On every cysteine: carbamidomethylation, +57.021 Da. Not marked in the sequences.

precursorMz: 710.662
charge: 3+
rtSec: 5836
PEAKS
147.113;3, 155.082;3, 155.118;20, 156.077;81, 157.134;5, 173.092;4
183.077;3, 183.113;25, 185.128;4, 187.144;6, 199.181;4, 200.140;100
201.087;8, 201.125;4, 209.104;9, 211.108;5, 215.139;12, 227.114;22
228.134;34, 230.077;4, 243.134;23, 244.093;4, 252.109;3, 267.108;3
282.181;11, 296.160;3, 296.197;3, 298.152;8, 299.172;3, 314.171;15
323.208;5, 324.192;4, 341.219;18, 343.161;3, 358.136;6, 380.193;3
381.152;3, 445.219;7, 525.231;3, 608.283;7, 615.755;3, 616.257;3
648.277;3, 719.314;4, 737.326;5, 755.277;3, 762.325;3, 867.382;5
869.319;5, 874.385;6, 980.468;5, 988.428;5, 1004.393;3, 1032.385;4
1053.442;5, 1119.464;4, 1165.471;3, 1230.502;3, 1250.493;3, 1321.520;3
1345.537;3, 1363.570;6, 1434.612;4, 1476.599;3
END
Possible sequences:
1. NLLEALNDQMNHEYFAAH: 0.99
Modified residues: none
Bonds covered: 12 of 17
Precursor neutral mass: 2128.964 Da
Order not shown by the fragments: N1-L2, E4-L6, N7-Q9
Assignments: 200.140 is a2 | 156.077 is y1 | 228.134 is b2 | 243.134 is int LE | 227.114 is y2 | 341.219 is b3 | 314.171 is int LEA | 215.139 is int LE-CO | 209.104 is y2-H2O | 298.152 is y3 | 201.087 is int EA | 445.219 is y4 | 608.283 is y5 | 874.385 is y7 | 358.136 is int NDQ | 157.134 is int AL-CO | 323.208 is b3-H2O | 988.428 is y8 | 737.326 is y6 | 211.108 is b2-NH3 | 324.192 is b3-NH3 | 1119.464 is y9 | 719.314 is y6-H2O | 185.128 is int AL | 173.092 is int EA-CO | 230.077 is int ND | 244.093 is int DQ | 381.152 is int NHE | 1476.599 is y12 | 267.108 is int HE | 299.172 is int ALN | 616.257 is y10-NH3^2 isotope | 296.160 is int LEA-H2O | 1345.537 is y11-NH3 | 252.109 is int NH | 1230.502 is y10-NH3 | 615.755 is y10-NH3^2 | 343.161 is int LND | 183.077 is int EA-H2O

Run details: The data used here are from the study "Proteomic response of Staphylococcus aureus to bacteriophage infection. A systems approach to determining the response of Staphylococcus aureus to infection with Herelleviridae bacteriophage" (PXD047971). The sample was prepared from Staphylococcus aureus. Sample details: strain: SA191REV (sequence type 239); material: cells; medium: LB. Digested with trypsin. Instrument of acquisition: Q Exactive HF.